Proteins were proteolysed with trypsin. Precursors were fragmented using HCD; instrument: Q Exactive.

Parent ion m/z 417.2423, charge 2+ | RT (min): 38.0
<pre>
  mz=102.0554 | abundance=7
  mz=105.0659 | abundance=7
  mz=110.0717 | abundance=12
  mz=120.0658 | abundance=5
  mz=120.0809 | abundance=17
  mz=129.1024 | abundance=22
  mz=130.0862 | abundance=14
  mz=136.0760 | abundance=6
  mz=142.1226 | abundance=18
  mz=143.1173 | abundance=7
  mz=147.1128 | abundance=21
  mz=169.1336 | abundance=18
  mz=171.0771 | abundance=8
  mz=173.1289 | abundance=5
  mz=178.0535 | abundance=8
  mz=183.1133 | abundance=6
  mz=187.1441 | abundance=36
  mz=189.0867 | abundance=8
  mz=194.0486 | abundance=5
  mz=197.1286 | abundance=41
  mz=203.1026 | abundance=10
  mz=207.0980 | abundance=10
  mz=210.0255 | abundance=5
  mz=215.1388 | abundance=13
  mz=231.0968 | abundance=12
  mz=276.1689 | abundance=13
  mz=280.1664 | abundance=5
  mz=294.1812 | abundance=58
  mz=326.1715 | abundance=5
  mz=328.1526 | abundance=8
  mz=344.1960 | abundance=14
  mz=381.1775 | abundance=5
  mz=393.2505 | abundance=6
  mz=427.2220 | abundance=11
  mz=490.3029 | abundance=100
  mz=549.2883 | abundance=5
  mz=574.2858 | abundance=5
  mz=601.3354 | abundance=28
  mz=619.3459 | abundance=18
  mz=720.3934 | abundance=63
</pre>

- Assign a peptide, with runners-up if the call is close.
  ITEPVFK (0.99)

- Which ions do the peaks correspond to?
    102.0554 immonium E
  120.0809 immonium F
  129.1024 y1-18
  130.0862 y1-17
  147.1128 y1
  187.1441 a2
  197.1286 b2-18
  203.1026 int. TE-28
  215.1388 b2
  231.0968 int. TE
  276.1689 y2-18
  294.1812 y2
  326.1715 b3-18
  328.1526 int. TEP
  344.1960 int. PVF
  393.2505 y3
  427.2220 int. TEPV
  490.3029 y4
  601.3354 y5-18
  619.3459 y5
  720.3934 y6

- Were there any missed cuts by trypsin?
  Zero missed sites.

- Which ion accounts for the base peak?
  The peak at m/z 490.3029 is assigned to y4, which represents the last 4 residues (PVFK), charge 1+.